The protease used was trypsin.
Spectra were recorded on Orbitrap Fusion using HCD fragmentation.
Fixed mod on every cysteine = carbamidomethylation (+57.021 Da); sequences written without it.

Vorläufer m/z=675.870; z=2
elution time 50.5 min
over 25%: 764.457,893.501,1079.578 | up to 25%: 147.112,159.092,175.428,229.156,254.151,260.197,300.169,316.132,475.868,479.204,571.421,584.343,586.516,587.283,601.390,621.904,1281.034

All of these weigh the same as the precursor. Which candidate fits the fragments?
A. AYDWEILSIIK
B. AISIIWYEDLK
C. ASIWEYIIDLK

Selected: C, ASIWEYIIDLK.

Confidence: high, 99%
Marked peaks: 147.11 y1, 159.09 immonium W, 254.15 b3-H2O, 260.20 y2, 300.17 int. IW, 316.13 int. WE, 587.28 b5, 601.39 y5, 764.46 y6, 893.50 y7, 1079.58 y8